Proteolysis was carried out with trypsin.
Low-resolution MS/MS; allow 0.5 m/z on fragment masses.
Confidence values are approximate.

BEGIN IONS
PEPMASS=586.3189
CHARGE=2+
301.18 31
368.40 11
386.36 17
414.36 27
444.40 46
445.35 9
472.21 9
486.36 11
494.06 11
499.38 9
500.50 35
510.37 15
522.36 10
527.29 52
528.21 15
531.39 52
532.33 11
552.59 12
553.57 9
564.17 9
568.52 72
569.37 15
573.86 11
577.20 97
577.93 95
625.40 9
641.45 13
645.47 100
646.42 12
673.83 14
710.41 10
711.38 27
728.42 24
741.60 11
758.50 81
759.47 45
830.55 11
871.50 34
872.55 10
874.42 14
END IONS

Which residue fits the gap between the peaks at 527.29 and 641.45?
The gap amounts to 114.16; the matching residue is asparagine (N) at residue mass 114.04.

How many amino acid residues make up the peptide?
11 residues in total.

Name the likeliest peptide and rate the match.
GDQILNSPLSK, probability 99%

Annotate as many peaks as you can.
444.40: y4, 531.39: y5 +S, 645.47: y6 +N, 758.50: y7 +L, 871.50: y8 +I, 500.50: y9^2 +Q, 301.18: b3 +GDQ, 414.36: b4 +I, 527.29: b5 +L, 641.45: b6 +N, 728.42: b7 +S, 510.37: b5-17, 710.41: b7-18, 711.38: b7-17, 386.36: a4, 499.38: a5, 577.20: parent-18^2, 445.35: y4 13C, 528.21: b5 13C, 532.33: y5 13C, 646.42: y6 13C, 759.47: y7 13C, 872.55: y8 13C

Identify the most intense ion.
At m/z 645.47: y6, corresponding to the last 6 residues (NSPLSK), charge 1+.

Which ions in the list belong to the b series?
b3, b4, b5, b6 and b7.

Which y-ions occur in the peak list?
y4, y5, y6, y7, y8 and y9.

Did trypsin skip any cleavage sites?
None.